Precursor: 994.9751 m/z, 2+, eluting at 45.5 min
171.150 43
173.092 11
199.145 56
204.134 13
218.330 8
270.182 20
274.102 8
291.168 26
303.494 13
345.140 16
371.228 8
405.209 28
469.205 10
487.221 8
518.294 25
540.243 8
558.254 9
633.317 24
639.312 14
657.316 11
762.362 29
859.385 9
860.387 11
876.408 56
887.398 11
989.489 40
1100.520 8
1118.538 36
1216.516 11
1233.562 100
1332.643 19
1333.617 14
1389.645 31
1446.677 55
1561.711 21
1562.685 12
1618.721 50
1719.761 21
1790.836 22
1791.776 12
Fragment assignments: y2 at 204.13; y3 at 291.17; y4 at 405.21; y5 at 518.29; y6 at 633.32; y7 at 762.36; y8 at 876.41; y9 at 989.49; y10 at 1118.54; y11 at 1233.56; y12 at 1332.64; y13 at 1389.65; y14 at 1446.68; y15 at 1561.71; y16 at 1618.72; y17 at 1719.76; y17(2+) at 860.39; y18 at 1790.84; b2 at 199.15; b3 at 270.18; b4 at 371.23; b8 at 657.32; y8-NH3 at 859.39; y10-H2O at 1100.52; y11-NH3 at 1216.52; y18-NH3(2+) at 887.40; b8-H2O at 639.31; a2 at 171.15; int(AT) at 173.09; int(TGD) at 274.10; int(ATGD) at 345.14
Peptide call: VVATGDGGVDELNEDLNSGK
ID confidence: 99%
Elemental formula: C81H133N23O35; Calculated monoisotopic mass: 1987.9334 Da; Intensity explained: 90%; Backbone bonds with an ion: 17 of 19; Protein match: Drebrin-like protein (Abp1, Q9VU84); Observed mass: 1987.936 Da

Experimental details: Derived from Drosophila melanogaster. Conditions of this sample: material: cultured cells; medium: Schneider's Drosophila medium; time: 48 h. Cleaved with trypsin. Recorded with HCD fragmentation (instrument: Q Exactive HF).